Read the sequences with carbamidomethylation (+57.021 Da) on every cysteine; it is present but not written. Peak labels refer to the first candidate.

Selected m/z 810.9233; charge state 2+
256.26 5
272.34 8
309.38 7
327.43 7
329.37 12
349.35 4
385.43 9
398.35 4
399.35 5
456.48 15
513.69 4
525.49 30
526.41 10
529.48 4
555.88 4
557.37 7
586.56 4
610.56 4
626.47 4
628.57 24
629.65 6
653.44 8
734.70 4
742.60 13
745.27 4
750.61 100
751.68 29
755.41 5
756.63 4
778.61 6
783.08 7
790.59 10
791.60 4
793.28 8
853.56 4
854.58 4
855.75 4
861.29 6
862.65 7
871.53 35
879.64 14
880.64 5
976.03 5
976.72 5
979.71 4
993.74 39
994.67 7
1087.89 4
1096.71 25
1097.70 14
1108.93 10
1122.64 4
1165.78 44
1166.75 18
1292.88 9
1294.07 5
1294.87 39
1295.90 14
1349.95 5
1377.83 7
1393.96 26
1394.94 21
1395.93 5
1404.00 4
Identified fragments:
272.34	y2
329.37	y3
525.49	y5
653.44	y6
750.61	y7
879.64	y8
993.74	y9
1165.78	y11
1294.87	y12
1393.96	y13
327.43	b3
456.48	b4
628.57	b6
742.60	b7
871.53	b8
1096.71	b10
1292.88	b12
1349.95	b13
862.65	y8-17
976.72	y9-17
309.38	b3-18
610.56	b6-18
853.56	b8-18
854.58	b8-17
526.41	y5+i
629.65	b6+i
751.68	y7+i
880.64	y8+i
994.67	y9+i
1097.70	b10+i
1166.75	y11+i
1294.07	b12+i
1295.90	y12+i
1394.94	y13+i
Candidate peptides:
- VKVEGDNEPQPVGPR - 99%
Molecular formula: C69H113N21O24; Theoretical neutral mass: 1619.8267 Da; Intensity explained: 79%; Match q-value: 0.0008; Residues the ladder does not order: V1-K2, G5-D6, P11-V12, P14-R15

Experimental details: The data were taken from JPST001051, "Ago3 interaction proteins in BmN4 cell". The sample is from Bombyx mori. Conditions of this sample: strain: BmN4; material: cell lysate; extract: anti-Ago3 immunoprecipitate. For digestion, trypsin was used. The measurements used LTQ Orbitrap Velos as the mass spectrometer and CID for fragmentation. Fragment tolerance: 0.5 m/z.